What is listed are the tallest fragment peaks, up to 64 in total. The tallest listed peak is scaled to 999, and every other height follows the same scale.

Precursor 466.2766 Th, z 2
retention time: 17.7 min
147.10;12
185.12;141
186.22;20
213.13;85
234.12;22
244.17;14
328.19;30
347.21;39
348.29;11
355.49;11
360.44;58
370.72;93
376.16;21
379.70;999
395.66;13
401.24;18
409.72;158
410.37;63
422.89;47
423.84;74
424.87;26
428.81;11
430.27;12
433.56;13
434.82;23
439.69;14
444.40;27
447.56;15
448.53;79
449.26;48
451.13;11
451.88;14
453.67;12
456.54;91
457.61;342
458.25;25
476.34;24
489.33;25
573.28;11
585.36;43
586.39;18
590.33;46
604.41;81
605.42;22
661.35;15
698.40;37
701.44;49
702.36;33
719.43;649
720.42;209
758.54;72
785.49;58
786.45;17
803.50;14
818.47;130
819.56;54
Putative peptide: IVDKELSK (confidence 0.99)
Modified residues: none
Molecular formula: C41H74N10O14
Precursor mass error: +0.1 ppm
Intensity explained: 52%
Cleavages seen: 7 of 7
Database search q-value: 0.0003
Measured neutral mass: 930.539 Da
Order taken from the database: none
Peak identities:
147.10;12 = y(1)+
185.12;141 = a(2)+
186.22;20 = ?
213.13;85 = b(2)+
234.12;22 = y(2)+
244.17;14 = ?
328.19;30 = b(3)+
347.21;39 = y(3)+
348.29;11 = ?
355.49;11 = ?
360.44;58 = ?
370.72;93 = ?
376.16;21 = ?
379.70;999 = ?
395.66;13 = ?
401.24;18 = ?
409.72;158 = y(7)++
410.37;63 = ?
422.89;47 = ?
423.84;74 = ?
424.87;26 = ?
428.81;11 = ?
430.27;12 = ?
433.56;13 = ?
434.82;23 = ?
439.69;14 = ?
444.40;27 = ?
447.56;15 = ?
448.53;79 = ?
449.26;48 = ?
451.13;11 = ?
451.88;14 = ?
453.67;12 = ?
456.54;91 = ?
457.61;342 = prec-H2O++
458.25;25 = y(4)-H2O+
476.34;24 = y(4)+
489.33;25 = ?
573.28;11 = ?
585.36;43 = b(5)+
586.39;18 = ?
590.33;46 = ?
604.41;81 = y(5)+
605.42;22 = y(5)+ isotope
661.35;15 = ?
698.40;37 = b(6)+
701.44;49 = y(6)-H2O+
702.36;33 = ?
719.43;649 = y(6)+
720.42;209 = y(6)+ isotope
758.54;72 = ?
785.49;58 = b(7)+
786.45;17 = b(7)+ isotope
803.50;14 = ?
818.47;130 = y(7)+
819.56;54 = y(7)+ isotope

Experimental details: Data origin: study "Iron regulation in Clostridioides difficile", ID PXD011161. organism=Clostridioides difficile 050-P50-2011. Sample details: material: cells (cytoplasmic proteome); genotype: wild type; treatment: high iron; dose: 15 µM iron; time: exponential growth phase; medium: Clostridium difficile minimal medium (CDMM). Cleavage enzyme: trypsin. Fragment spectra were generated by CID and measured on LTQ Orbitrap Elite. Low-resolution MS/MS; allow 0.5 m/z on fragment masses.